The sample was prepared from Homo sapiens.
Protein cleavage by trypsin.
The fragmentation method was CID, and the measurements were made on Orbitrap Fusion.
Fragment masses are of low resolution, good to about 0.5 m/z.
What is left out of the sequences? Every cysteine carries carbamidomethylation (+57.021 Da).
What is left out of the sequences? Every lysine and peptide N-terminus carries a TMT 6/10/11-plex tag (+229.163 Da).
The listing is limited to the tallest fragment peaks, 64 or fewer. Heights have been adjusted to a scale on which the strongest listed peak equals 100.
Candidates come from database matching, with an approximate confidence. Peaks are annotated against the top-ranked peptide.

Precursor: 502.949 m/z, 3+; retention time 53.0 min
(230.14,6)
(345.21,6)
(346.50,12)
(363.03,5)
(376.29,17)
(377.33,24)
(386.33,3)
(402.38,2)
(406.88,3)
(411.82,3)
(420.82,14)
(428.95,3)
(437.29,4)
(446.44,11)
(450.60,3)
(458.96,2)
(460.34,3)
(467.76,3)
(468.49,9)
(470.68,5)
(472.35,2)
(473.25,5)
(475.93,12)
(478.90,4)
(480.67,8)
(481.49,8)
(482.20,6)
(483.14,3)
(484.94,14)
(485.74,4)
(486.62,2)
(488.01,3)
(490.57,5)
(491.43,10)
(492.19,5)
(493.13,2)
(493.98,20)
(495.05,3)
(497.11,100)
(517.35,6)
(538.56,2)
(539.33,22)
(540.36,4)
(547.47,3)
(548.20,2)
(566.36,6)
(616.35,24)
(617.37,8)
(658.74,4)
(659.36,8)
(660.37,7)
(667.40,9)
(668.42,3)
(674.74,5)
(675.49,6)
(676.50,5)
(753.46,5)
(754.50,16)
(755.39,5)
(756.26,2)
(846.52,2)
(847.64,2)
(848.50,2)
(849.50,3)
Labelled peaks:
376.29 y(1)
377.33 b(5)++
420.82 b(6)++
446.44 y(5)++
475.93 b(7)-H2O++
484.94 b(7)++
497.11 precursor-H2O+++
517.35 b(3)
539.33 y(2)
540.36 y(2) M+1
616.35 b(4)
617.37 b(4) M+1
667.40 y(3)
668.42 y(3) M+1
753.46 b(5)
754.50 y(4)
755.39 y(4) M+1
Proposed peptide: ESAVHSQYK [99%]
Elemental formula: C61[13C]8H109N15[15N]2O20
Calculated mass: 1505.8244 Da
Explained intensity: 57%
Protein: Ribonucleases P/MRP protein subunit POP1 (POP1, Q99575)
Residues: 646-654
Protein's organism: Homo sapiens
Neutral mass: 1505.825 Da
Residues the ladder does not order: E1-A3